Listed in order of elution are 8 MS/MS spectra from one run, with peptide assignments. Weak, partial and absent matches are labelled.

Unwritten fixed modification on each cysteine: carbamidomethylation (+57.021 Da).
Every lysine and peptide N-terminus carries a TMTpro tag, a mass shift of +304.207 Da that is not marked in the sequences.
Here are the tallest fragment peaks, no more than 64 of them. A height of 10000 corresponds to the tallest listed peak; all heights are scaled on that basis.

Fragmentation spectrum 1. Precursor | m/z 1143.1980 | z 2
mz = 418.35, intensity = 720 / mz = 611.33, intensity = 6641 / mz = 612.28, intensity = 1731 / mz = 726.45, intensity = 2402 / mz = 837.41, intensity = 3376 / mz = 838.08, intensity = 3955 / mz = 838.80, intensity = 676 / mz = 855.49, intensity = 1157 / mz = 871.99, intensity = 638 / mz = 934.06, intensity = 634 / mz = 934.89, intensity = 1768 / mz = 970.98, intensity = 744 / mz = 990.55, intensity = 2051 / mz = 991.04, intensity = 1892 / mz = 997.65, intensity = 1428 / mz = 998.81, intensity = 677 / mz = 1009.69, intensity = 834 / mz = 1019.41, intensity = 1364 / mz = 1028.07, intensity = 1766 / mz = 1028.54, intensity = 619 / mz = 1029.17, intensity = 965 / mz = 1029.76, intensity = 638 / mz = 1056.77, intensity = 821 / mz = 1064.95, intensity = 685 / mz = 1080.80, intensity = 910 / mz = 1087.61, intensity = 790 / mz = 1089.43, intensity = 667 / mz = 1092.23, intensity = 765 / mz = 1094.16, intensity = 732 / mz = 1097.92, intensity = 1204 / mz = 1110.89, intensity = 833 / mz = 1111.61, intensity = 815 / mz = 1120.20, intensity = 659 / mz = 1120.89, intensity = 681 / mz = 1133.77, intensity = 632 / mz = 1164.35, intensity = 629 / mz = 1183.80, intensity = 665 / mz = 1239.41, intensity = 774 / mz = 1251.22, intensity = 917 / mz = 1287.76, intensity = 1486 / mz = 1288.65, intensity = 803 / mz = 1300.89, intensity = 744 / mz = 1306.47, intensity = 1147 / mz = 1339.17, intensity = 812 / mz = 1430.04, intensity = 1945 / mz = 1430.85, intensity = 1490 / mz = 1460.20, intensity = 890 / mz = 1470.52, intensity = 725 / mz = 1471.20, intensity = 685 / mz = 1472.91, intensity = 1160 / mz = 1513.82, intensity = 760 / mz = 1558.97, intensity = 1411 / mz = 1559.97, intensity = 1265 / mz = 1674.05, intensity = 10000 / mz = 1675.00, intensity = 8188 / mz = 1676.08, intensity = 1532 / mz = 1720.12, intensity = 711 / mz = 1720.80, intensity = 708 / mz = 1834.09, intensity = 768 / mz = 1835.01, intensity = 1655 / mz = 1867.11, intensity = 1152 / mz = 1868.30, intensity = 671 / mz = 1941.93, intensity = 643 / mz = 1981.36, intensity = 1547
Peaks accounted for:
611.33 y2 +CK
726.45 y3 +D
855.49 y4 +E
1287.76 y5 +K
1720.12 y6 +K
1867.11 y7 +F
934.06 y7^2+
418.35 b1 +I
997.65 b3 +FK
1430.04 b4 +K
1558.97 b5 +E
1674.05 b6 +D
1834.09 b7 +C
837.41 b6^2+ or y4-H2O
1133.77 parent-H2O^2+
612.28 y2 isotope
998.81 b3 isotope
1288.65 y5 isotope
1430.85 b4 isotope
1559.97 b5 isotope
1675.00 b6 isotope
1868.30 y7 isotope
Likeliest peptide: IFKKEDCK picked at isotope +1 (prob. 0.99)

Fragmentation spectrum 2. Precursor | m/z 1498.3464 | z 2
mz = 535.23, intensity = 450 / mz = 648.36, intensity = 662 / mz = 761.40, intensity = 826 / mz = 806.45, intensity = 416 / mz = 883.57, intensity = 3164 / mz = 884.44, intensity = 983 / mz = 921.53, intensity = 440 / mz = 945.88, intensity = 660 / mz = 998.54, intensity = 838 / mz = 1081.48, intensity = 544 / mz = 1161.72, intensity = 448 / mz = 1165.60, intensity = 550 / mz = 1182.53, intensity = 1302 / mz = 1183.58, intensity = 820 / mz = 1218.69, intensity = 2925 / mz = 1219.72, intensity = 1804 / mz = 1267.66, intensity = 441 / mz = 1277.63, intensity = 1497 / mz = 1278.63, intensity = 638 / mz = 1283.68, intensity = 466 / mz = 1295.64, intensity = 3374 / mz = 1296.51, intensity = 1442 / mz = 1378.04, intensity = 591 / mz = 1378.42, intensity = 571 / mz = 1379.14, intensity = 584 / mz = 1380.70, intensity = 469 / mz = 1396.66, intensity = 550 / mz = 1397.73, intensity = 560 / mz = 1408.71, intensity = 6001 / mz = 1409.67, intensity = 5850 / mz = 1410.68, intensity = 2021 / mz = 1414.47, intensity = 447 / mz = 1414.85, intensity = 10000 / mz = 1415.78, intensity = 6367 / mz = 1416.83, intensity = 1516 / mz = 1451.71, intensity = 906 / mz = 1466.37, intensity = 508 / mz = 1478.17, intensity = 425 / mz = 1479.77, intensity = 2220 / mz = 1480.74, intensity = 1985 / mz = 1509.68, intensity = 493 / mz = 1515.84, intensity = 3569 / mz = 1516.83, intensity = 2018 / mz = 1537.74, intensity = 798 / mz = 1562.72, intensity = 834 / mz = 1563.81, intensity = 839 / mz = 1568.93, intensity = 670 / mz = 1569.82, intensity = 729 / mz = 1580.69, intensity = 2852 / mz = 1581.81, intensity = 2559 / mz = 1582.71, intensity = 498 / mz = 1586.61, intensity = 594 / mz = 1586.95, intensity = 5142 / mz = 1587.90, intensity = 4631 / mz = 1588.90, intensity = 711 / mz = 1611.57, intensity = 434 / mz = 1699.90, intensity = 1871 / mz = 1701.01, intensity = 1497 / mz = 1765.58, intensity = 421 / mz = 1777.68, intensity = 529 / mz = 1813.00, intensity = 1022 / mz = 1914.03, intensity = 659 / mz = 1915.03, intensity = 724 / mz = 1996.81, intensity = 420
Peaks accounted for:
883.57 y2 +KK
998.54 y3 +D
1161.72 y4 +Y
1218.69 y5 +G
1414.85 y7 +PV
1515.84 y8 +T
1586.95 y9 +A
1699.90 y10 +I
1813.00 y11 +L
1914.03 y12 +T
535.23 b2 +TE
648.36 b3 +I
761.40 b4 +I
921.53 b5 +C
1081.48 b6 +C
1182.53 b7 +T
1295.64 b8 +L
1408.71 b9 +I
1479.77 b10 +A
1580.69 b11 +T
1397.73 y7-NH3
1568.93 y9-H2O
1569.82 y9-NH3
1277.63 b8-H2O
1562.72 b11-H2O
1267.66 a8
1380.70 a9
1451.71 a10
884.44 y2 isotope
1183.58 b7 isotope
1219.72 y5 isotope
1296.51 b8 isotope
1409.67 b9 isotope
1415.78 y7 isotope
1480.74 b10 isotope
1516.83 y8 isotope
1563.81 b11-H2O isotope
1581.81 b11 isotope
1587.90 y9 isotope
1701.01 y10 isotope
1915.03 y12 isotope
Likeliest peptide: TEIICCTLIATPVGYDKK picked at isotope +1 (prob. 0.99)

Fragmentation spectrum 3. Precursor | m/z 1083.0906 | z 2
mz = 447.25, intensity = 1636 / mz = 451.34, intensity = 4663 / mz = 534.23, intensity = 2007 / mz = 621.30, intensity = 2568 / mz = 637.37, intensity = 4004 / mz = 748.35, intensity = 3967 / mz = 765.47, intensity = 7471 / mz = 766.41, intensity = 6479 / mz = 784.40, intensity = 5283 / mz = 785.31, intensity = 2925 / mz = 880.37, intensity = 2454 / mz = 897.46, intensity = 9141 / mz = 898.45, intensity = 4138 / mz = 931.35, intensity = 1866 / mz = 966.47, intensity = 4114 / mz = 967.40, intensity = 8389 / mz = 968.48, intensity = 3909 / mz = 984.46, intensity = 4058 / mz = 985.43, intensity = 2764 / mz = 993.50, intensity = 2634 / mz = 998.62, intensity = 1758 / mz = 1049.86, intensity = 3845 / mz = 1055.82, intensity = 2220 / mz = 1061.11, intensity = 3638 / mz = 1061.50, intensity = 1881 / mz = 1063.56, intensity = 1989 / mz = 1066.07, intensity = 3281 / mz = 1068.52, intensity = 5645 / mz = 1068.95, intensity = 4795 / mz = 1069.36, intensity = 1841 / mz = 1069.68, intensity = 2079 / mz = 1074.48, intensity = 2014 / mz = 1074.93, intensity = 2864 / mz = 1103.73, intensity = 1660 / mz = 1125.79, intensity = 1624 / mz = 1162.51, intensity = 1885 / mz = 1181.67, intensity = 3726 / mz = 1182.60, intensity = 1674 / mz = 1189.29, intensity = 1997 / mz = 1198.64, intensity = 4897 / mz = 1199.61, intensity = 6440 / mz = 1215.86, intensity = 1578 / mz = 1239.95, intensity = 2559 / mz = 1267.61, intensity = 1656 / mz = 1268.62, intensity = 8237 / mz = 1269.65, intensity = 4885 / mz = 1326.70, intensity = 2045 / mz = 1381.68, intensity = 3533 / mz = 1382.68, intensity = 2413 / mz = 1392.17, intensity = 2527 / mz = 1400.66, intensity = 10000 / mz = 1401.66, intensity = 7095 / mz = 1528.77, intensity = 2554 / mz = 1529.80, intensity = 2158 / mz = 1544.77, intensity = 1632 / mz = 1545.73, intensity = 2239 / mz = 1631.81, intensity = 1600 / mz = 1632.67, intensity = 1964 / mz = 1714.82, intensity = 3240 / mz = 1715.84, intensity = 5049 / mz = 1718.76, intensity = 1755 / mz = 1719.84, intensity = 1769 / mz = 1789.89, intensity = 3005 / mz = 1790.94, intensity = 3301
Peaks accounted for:
451.34 y1 +K
637.37 y2 +W
765.47 y3 +Q
880.37 y4 +D
967.40 y5 +S
1068.52 y6 +T
1181.67 y7 +L
1268.62 y8 +S
1381.68 y9 +L
1544.77 y10 +Y
1631.81 y11 +S
1718.76 y12 +S
1789.89 y13 +A
447.25 b2 +AA
534.23 b3 +S
621.30 b4 +S
784.40 b5 +Y
897.46 b6 +L
984.46 b7 +S
1198.64 b9 +LT
1400.66 b11 +SD
1528.77 b12 +Q
1714.82 b13 +W
748.35 y3-NH3
966.47 b7-H2O
1267.61 b10-H2O
785.31 b5 isotope
898.45 b6 isotope
968.48 y5 isotope
985.43 b7 isotope
1182.60 y7 isotope
1269.65 y8 isotope
1401.66 b11 isotope
1529.80 b12 isotope
1632.67 y11 isotope
1719.84 y12 isotope
1790.94 y13 isotope
Likeliest peptide: AASSYLSLTSDQWK (prob. 0.99)
Precursor mass error: +0.2 ppm

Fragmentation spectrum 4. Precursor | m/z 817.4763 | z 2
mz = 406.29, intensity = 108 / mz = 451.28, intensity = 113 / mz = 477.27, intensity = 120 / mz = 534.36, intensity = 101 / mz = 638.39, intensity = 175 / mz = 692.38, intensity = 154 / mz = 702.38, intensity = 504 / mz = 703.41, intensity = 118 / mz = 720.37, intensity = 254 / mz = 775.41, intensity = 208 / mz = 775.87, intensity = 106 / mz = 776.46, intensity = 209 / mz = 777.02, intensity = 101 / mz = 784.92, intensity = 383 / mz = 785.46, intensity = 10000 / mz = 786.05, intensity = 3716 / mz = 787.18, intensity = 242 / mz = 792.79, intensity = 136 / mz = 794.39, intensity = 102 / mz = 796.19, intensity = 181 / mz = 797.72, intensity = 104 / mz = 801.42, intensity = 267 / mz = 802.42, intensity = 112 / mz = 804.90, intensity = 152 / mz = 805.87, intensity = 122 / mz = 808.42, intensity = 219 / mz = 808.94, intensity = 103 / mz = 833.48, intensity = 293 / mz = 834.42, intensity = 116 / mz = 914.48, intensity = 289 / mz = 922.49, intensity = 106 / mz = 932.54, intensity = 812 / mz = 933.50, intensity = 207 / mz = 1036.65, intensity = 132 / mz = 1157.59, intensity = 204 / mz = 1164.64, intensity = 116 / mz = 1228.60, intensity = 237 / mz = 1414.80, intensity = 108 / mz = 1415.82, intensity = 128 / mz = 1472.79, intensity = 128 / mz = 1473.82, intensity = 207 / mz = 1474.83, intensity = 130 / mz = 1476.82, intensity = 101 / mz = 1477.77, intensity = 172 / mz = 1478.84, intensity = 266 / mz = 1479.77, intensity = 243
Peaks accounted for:
801.42 y7
1157.59 y10 +GWI
1228.60 y11 +A
720.37 b4
833.48 b5 +I
932.54 b6 +V
808.42 parent-H2O^2+
802.42 y7 isotope
834.42 b5 isotope
933.50 b6 isotope
Likeliest peptide: TAGWIVPIGM(+15.99)LR (prob. 0.85)
Precursor mass error: +2.1 ppm

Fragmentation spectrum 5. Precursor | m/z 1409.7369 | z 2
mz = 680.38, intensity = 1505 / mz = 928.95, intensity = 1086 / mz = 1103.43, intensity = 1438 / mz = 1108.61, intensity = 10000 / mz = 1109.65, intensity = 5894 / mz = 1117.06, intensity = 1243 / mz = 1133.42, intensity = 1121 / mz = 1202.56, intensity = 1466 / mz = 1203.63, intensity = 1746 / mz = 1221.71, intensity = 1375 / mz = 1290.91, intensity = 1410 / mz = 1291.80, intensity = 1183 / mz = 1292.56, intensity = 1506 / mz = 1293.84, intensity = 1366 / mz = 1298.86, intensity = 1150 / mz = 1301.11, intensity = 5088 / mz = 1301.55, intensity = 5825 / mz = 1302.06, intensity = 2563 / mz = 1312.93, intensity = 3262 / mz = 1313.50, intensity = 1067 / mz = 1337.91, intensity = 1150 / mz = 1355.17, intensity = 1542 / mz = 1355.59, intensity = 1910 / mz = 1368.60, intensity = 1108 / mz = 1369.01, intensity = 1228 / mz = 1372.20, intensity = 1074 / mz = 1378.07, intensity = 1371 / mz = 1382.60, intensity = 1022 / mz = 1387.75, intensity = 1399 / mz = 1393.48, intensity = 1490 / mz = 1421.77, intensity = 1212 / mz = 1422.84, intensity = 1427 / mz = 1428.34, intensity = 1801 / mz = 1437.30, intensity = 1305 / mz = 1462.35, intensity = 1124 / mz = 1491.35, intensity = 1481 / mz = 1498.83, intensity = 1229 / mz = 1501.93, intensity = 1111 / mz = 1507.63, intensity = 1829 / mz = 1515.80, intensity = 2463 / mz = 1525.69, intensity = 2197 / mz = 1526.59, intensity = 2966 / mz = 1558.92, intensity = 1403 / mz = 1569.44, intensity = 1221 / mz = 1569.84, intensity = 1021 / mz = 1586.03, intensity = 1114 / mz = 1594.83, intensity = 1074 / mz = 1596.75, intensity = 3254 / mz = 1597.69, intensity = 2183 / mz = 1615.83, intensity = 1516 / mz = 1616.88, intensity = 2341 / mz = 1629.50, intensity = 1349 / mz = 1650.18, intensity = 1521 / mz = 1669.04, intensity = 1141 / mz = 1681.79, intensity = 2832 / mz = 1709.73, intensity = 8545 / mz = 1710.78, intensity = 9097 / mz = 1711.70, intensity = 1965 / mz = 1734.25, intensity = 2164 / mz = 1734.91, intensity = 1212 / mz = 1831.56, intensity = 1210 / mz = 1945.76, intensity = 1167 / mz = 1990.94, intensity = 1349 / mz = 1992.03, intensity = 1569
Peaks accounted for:
680.38 y3 +TQK
1108.61 y7
1221.71 y8 +L
1421.77 y10 +EA
1558.92 y11 +H
1615.83 y12 +G
1103.43 b7
1202.56 b8 +V
1525.69 b11 +GHE
1596.75 b12 +A
1709.73 b13 +L
1990.94 b16 +PLA
1507.63 b11-H2O
1368.60 a10
1681.79 a13
1109.65 y7 isotope
1597.69 b12 isotope
1710.78 b13 isotope
1992.03 b16 isotope
Likeliest peptide: GDTFSCMVGHEALPLAFTQK picked at isotope +1 (prob. 0.90)

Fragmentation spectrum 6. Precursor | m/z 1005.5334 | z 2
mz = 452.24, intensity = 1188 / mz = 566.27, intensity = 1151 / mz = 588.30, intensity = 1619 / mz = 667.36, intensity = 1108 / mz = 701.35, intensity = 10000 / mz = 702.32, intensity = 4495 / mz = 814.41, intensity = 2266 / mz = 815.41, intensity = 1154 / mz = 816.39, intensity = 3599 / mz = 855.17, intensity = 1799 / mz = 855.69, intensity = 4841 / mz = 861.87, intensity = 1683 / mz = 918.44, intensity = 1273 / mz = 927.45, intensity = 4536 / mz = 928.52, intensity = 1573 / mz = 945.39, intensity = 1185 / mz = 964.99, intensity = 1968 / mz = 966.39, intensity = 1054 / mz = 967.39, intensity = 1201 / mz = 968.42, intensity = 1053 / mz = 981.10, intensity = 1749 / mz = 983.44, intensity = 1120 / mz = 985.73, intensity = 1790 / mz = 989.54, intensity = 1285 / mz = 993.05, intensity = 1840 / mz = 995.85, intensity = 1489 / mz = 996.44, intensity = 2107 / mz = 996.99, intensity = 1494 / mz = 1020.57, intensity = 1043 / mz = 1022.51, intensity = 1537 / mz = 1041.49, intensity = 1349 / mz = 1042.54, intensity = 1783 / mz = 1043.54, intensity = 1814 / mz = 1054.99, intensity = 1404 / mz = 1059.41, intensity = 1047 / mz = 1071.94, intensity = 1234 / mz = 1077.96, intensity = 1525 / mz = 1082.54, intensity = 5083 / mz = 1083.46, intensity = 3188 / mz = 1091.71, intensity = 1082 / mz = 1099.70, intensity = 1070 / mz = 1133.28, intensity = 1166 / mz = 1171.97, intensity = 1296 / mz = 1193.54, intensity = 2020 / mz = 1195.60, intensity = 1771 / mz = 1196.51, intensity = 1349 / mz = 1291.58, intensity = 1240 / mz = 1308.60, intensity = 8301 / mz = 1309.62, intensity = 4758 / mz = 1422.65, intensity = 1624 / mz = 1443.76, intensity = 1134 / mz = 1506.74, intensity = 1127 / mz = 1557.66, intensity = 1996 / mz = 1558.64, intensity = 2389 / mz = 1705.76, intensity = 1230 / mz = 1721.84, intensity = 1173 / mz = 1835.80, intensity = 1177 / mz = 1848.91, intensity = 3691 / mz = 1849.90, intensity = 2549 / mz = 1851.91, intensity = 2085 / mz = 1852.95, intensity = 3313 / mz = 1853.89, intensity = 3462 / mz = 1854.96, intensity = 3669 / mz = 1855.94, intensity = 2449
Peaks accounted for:
588.30 y4
701.35 y5 +I
816.39 y6 +D
945.39 y7 +E
1082.54 y8 +H
1195.60 y9 +I
1443.76 y11 +TF
1557.66 y12 +N
452.24 b1 +F
566.27 b2 +N
667.36 b3 +T
814.41 b4 +F
927.45 b5 +I
1193.54 b7 +HE
1308.60 b8 +D
1721.84 b11 +IWN
1291.58 b8-NH3
995.85 parent-H2O^2+
702.32 y5 isotope
815.41 b4 isotope
928.52 b5 isotope
1083.46 y8 isotope
1196.51 y9 isotope
1309.62 b8 isotope
1558.64 y12 isotope
Likeliest peptide: FNTFIHEDIWNIR picked at isotope +1 (prob. 0.99)

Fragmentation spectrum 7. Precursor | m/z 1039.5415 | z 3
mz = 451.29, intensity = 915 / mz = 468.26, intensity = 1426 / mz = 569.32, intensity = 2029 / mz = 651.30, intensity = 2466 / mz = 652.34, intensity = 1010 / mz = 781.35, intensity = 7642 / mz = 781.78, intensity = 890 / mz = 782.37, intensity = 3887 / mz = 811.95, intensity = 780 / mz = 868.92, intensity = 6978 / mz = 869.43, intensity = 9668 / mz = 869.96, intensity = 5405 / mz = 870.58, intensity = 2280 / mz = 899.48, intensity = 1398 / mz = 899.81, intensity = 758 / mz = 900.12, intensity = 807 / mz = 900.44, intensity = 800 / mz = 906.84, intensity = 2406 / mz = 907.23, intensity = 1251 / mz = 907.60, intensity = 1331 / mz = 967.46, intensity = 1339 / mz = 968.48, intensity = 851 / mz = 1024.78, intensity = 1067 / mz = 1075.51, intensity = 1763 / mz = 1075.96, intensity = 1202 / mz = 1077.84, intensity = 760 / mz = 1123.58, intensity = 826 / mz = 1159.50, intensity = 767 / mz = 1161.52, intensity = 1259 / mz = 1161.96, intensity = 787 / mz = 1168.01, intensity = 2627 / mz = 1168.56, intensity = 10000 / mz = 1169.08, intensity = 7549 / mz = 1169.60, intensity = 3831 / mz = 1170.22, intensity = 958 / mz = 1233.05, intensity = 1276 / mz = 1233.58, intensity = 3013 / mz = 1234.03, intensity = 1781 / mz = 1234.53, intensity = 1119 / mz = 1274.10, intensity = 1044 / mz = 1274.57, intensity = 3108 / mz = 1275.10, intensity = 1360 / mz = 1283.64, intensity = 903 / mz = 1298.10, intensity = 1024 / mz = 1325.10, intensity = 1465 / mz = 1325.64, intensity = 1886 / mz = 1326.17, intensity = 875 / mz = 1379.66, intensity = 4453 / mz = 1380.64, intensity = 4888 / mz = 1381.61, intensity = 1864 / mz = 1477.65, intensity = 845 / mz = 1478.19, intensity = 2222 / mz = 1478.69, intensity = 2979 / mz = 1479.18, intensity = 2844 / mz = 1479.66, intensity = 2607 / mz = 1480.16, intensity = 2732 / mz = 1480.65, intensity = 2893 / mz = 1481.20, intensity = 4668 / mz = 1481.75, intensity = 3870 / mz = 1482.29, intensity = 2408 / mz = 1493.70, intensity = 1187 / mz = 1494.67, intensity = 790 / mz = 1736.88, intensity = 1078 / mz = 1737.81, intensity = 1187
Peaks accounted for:
451.29 y1 +K
651.30 y3 +EA
1283.64 y8
1493.70 y10 +PL
1736.88 y12 +SR
869.43 y12^2+
1075.51 y16^2+
1168.56 y17^2+ +W
1274.57 y19^2+ +PD
468.26 b1 +Y
569.32 b2 +T
781.35 b4 +PD
967.46 b5 +W
1379.66 b9
811.95 b11^2+ +SR
1233.58 b18^2+
1298.10 b19^2+ +E
1123.58 a7
652.34 y3 isotope
968.48 b5 isotope
1494.67 y10 isotope
1737.81 y12 isotope
Likeliest peptide: YTPDWPSLDSRPLPSWFDEAK picked at isotope +1 (prob. 0.99)

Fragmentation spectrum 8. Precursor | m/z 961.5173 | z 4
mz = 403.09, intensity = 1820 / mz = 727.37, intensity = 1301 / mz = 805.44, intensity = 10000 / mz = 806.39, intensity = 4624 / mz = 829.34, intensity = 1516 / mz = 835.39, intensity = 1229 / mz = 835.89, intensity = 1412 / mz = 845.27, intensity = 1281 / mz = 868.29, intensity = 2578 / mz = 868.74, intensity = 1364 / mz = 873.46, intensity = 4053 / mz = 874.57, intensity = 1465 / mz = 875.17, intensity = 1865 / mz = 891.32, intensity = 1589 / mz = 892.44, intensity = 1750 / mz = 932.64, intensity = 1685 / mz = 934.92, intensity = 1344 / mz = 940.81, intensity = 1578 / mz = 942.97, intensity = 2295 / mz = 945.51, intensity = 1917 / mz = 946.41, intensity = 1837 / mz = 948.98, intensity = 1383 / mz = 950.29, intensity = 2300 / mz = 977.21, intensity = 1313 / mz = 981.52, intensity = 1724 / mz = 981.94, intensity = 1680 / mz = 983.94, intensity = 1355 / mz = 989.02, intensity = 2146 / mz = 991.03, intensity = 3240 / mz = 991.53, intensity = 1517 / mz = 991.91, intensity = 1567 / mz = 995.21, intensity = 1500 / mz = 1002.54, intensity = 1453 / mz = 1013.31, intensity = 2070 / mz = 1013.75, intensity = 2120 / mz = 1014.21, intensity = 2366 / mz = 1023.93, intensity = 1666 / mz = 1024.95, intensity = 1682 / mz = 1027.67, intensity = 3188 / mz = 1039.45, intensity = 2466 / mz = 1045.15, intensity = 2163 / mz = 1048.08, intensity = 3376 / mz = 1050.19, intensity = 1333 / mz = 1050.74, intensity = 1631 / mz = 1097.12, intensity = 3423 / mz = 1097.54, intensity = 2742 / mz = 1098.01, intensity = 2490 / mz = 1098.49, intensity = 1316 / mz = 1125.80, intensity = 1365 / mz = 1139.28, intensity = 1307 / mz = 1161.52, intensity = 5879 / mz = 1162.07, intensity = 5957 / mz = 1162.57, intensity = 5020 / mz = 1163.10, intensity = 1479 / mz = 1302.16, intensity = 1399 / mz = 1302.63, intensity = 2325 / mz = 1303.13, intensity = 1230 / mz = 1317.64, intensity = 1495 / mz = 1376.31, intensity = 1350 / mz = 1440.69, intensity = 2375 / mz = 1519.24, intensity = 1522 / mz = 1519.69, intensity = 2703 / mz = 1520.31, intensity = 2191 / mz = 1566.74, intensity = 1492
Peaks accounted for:
805.44 y4
875.17 y13^2+
1013.31 y15^2+ +YI
835.89 b9^2+
991.03 b11^2+ +FY
1097.12 b13^2+ +IV
1162.07 b14^2+ +E
1302.63 b17^2+ +PLA
1440.69 b19^2+ +FE
1519.69 b21^2+ +GT
945.51 y6-H2O
806.39 y4 isotope
Likeliest peptide: ISYGPDWKDFYIVEPLAFEGTPEQK picked at isotope +1 (prob. 0.75); else ISYGPDWKDFYIVEPLAFEGTPEQ(+0.98)K (prob. 0.05)
The 1 Da shift has two readings: isotope or deamidation.

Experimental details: The sample material stems from Macaca mulatta. Recorded for this sample: run type: fraction series; material: seminal fluid; mixed conditions: pre-THC, moderate THC, heavy THC and post-discontinuation samples plus pooled reference. Proteolysis: trypsin. MS used: Orbitrap Fusion. Expect fragment mass errors of up to 0.5 m/z.